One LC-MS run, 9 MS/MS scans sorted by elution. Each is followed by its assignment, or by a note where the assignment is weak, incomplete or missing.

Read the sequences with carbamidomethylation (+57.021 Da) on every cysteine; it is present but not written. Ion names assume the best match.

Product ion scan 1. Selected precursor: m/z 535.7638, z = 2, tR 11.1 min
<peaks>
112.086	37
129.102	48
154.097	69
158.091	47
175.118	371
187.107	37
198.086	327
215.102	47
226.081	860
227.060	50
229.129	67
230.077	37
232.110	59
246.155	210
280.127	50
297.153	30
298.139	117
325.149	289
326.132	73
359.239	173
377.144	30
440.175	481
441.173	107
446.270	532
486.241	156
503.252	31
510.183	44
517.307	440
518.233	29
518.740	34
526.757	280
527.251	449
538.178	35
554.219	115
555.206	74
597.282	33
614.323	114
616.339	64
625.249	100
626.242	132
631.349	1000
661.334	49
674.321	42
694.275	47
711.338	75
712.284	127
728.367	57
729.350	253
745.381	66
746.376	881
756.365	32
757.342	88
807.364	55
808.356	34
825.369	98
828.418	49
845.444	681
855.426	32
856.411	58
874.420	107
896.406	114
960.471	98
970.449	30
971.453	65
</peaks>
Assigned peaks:
112.086 → immonium R-NH3
158.091 → y1-NH3
175.118 → y1
187.107 → int. VD-CO
198.086 → a2
215.102 → int. VD
226.081 → b2
229.129 → y2-NH3
230.077 → int. DN
246.155 → y2
297.153 → a3
325.149 → b3
359.239 → y3
440.175 → b4
446.270 → y4
517.307 → y5
526.757 → precursor-H2O^2
527.251 → precursor-NH3^2
554.219 → b5
614.323 → y6-NH3
625.249 → b6
631.349 → y6
694.275 → b7-H2O
712.284 → b7
728.367 → y7-H2O
729.350 → y7-NH3
746.376 → y7
807.364 → b8-H2O
825.369 → b8
828.418 → y8-NH3
845.444 → y8
896.406 → b9
Candidate: QD[-18.0106]VDNASLAR
Certainty: moderate, 75%
Competing matches: nothing close

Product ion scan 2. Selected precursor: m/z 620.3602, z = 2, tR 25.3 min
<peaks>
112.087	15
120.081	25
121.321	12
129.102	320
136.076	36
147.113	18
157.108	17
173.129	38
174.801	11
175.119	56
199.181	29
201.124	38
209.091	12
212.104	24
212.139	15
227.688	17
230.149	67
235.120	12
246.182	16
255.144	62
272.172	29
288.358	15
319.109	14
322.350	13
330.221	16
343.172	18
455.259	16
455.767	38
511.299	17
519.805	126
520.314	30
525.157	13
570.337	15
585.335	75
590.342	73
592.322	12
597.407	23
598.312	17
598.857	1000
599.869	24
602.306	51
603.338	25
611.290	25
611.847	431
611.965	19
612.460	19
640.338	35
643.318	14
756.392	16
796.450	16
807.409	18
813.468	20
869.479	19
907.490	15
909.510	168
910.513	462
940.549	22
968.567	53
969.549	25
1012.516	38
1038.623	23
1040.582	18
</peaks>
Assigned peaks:
112.087 → immonium R-NH3
157.108 → y1-H2O
175.119 → y1
255.144 → y2-NH3
272.172 → y2
343.172 → b3
597.407 → y5
611.847 → precursor-NH3^2
643.318 → b5
756.392 → b6
869.479 → b7
968.567 → b8
Candidate: RGEK[+43.0058]ELLVPR
Certainty: moderate, 75%
Competing matches: nothing close

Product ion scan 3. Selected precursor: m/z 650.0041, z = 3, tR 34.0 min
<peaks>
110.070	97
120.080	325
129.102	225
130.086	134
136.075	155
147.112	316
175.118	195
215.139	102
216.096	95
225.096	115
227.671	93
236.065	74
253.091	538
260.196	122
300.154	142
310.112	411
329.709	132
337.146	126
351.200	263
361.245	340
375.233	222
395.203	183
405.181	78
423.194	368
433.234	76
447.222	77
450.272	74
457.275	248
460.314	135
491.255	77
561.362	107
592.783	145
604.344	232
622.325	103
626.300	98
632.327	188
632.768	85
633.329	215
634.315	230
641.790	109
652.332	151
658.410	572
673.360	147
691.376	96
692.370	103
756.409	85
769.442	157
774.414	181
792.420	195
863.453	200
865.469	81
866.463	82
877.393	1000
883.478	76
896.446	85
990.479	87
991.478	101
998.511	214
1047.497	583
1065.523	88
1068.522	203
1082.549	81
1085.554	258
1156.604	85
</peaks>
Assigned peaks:
120.080 → immonium F
129.102 → y1-H2O
130.086 → y1-NH3
147.112 → y1
215.139 → int. TI
216.096 → int. SQ
260.196 → y2
329.709 → y6^2
361.245 → y3
457.275 → b4
460.314 → y4
491.255 → y9-NH3^2
561.362 → y5
604.344 → b5
658.410 → y6
673.360 → b6-H2O
691.376 → b6
769.442 → y7-NH3
774.414 → b7-H2O
792.420 → b7
863.453 → b8
865.469 → y8-H2O
866.463 → y8-NH3
883.478 → y8
998.511 → y9
1047.497 → b10-H2O
1065.523 → b10
1068.522 → y10-NH3
1085.554 → y10
Candidate: KSQIFSTASDN[-17.0265]QPTVTIK
Certainty: low, 45%
Competing matches: KSQIFSTASDNQ[-17.0265]PTVTIK, very low, 30%
Positional isomers that this scan does not fully resolve.

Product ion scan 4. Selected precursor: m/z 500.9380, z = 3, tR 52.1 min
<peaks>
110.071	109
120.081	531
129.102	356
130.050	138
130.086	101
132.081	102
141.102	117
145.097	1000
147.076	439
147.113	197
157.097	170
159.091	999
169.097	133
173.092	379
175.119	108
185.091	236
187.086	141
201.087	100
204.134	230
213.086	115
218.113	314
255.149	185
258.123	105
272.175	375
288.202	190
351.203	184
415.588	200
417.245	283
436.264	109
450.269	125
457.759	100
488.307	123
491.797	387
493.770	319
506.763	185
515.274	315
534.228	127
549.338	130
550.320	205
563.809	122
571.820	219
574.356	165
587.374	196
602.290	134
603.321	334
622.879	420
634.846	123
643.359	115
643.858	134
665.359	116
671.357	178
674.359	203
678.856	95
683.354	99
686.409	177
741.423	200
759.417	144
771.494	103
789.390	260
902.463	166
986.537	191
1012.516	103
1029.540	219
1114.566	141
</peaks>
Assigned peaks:
110.071 → immonium H
120.081 → immonium F
129.102 → y1-H2O
130.086 → y1-NH3
145.097 → a2
147.113 → y1
159.091 → immonium W
173.092 → b2
204.134 → y2
351.203 → y3
450.269 → y4
457.759 → y8^2
506.763 → y9-NH3^2
515.274 → y9^2
549.338 → y5
571.820 → y10^2
686.409 → y6
1012.516 → y9-NH3
1029.540 → y9
Candidate: TAWLDGK[+43.0058]HVVFGK
Certainty: high, 90%
Competing matches: nothing close
Backbone bonds with an ion: 10 of 12; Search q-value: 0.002; From protein: Peptidyl-prolyl cis-trans isomerase B (PPIB, P23284); Location: 159-171

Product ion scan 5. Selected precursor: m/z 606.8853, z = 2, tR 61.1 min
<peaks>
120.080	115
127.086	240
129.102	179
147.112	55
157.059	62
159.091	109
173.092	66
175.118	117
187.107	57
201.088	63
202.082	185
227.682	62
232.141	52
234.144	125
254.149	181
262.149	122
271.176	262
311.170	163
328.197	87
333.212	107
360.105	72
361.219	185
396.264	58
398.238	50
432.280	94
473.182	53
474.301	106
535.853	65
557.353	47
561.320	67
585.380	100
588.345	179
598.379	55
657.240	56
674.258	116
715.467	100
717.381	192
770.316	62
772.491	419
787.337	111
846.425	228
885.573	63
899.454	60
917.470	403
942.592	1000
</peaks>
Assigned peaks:
129.102 → y1-H2O
147.112 → y1
187.107 → int. VS
234.144 → y2
254.149 → b2-NH3
271.176 → b2
311.170 → b3-NH3
328.197 → b3
333.212 → y3
432.280 → y4
557.353 → y11^2
598.379 → precursor-NH3^2
715.467 → y7
772.491 → y8
885.573 → y9
942.592 → y10
Candidate: VK[+43.0058]GLGGLIVVSK
Certainty: high, 90%
Competing matches: nothing close
Backbone bonds with an ion: 9 of 11; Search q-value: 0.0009; From protein: Isoaspartyl peptidase/L-asparaginase (ASRGL1, Q7L266); Location: 259-270

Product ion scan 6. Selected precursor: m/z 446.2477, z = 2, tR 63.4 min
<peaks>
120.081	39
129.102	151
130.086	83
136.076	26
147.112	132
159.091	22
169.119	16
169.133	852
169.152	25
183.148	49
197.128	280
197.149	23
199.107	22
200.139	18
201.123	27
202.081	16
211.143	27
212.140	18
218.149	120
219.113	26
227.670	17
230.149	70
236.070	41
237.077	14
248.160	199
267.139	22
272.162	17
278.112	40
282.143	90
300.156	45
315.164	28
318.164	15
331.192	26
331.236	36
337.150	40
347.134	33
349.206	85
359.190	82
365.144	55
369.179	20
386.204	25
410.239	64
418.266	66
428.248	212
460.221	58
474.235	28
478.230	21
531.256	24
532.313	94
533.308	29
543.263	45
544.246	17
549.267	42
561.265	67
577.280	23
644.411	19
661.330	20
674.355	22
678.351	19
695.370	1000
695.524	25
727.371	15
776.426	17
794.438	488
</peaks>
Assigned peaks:
129.102 → y1-H2O
130.086 → y1-NH3
136.076 → immonium Y
147.112 → y1
169.133 → a2
197.128 → b2
200.139 → y2-H2O
201.123 → y2-NH3
202.081 → int. NS
218.149 → y2
272.162 → int. SLA
278.112 → int. YN
315.164 → int. NSL
331.236 → y3
347.134 → int. YNS-H2O
365.144 → int. YNS
386.204 → int. NSLA
418.266 → y4
474.235 → b4
478.230 → int. YNSL
532.313 → y5
544.246 → b5-NH3
561.265 → b5
674.355 → b6
678.351 → y6-NH3
695.370 → y6
727.371 → b7-H2O
776.426 → y7-H2O
794.438 → y7
Candidate: PVYNSLAK
Certainty: very high, 99%
Competing matches: nothing close
Backbone bonds with an ion: 7 of 7; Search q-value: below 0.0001; From protein: Protein disulfide-isomerase A4 (PDIA4, P13667); Location: 563-570

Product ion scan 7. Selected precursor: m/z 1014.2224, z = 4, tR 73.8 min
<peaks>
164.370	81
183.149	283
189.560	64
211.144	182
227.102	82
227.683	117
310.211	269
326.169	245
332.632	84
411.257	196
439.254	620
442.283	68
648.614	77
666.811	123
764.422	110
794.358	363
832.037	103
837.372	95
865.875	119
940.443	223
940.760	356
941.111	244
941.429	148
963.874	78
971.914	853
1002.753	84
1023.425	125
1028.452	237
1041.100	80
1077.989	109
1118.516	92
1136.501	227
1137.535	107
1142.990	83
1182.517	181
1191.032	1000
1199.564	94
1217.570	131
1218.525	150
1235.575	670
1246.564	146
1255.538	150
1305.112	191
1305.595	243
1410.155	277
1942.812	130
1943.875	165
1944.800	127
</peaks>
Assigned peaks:
183.149 → int. PI-CO
211.144 → int. PI
227.102 → int. EP
310.211 → int. LVP
326.169 → int. VEP
439.254 → int. PIVE
794.358 → y20^3
837.372 → y13^2
865.875 → y14^2
940.443 → y24^3
971.914 → y16^2
1023.425 → b9
1028.452 → y17^2
1077.989 → y18^2
1136.501 → b10
1182.517 → y20-NH3^2
1191.032 → y20^2
1217.570 → b11-H2O
1218.525 → b11-NH3
1235.575 → b11
1246.564 → y21-H2O^2
1255.538 → y21^2
1305.112 → y22^2
1410.155 → y24^2
1942.812 → y16
Candidate: YASICQQN[+0.9840]GLVPIVEPEVIPDGDHDLEHCQYVTEK
Certainty: high, 85%
Competing matches: nothing close
Backbone bonds with an ion: 11 of 34; From protein: Fructose-bisphosphate aldolase B (ALDOB, P05062); Location: 174-208

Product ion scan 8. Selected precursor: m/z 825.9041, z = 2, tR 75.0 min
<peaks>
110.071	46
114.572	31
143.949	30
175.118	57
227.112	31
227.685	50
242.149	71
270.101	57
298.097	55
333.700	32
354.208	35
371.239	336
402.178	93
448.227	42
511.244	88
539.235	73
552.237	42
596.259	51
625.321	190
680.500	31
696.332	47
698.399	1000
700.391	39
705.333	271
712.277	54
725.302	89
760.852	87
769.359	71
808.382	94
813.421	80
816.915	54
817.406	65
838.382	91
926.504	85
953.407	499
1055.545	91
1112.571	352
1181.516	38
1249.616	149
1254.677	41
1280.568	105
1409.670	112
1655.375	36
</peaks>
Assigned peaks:
110.071 → immonium H
175.118 → y1
242.149 → b2
270.101 → int. CH-CO
298.097 → int. CH
354.208 → y3-NH3
371.239 → y3
402.178 → b3
511.244 → a4
539.235 → b4
596.259 → b5
625.321 → y11^2
696.332 → y12-H2O^2
698.399 → y6
705.333 → y12^2
725.302 → b6
760.852 → y13-NH3^2
769.359 → y13^2
813.421 → y7
838.382 → b7
926.504 → y8
953.407 → b8
1055.545 → y9
1112.571 → y10
1181.516 → b10
1249.616 → y11
1280.568 → b11
1409.670 → y12
Candidate: LQCHGELDPMVPVR
Certainty: very high, 99%
Competing matches: nothing close
Backbone bonds with an ion: 11 of 13; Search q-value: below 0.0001; From protein: Acyl-protein thioesterase 2 (LYPLA2, O95372); Location: 169-182

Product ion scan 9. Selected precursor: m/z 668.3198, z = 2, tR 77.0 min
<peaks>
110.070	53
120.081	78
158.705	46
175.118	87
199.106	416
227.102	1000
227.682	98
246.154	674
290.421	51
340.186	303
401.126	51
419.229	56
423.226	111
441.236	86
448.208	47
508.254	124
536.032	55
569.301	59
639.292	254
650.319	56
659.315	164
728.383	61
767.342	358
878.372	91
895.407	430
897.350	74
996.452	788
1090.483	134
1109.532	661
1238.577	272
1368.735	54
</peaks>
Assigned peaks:
120.081 → immonium F
175.118 → y1
199.106 → a2
227.102 → b2
246.154 → y2
340.186 → b3
423.226 → b4-H2O
441.236 → b4
448.208 → y7^2
508.254 → y4
569.301 → b5
639.292 → y5
659.315 → precursor-H2O^2
767.342 → y6
878.372 → y7-NH3
895.407 → y7
996.452 → y8
1090.483 → b9
1109.532 → y9
1238.577 → y10
Candidate: PELTQQMFDAR
Certainty: very high, 99%
Competing matches: nothing close
Backbone bonds with an ion: 9 of 10; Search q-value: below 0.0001; From protein: Tubulin beta-6 chain (TUBB6, Q9BUF5); Location: 287-297

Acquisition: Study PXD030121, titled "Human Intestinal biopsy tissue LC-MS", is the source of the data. The sample is from Homo sapiens. Recorded for this sample: material: colon biopsy tissue; clinical group: severe ulcerative colitis; treatment: none (no infliximab history). The proteins had been digested by trypsin. The peptide ions were fragmented by HCD; the mass spectrometer was Orbitrap Exploris 480.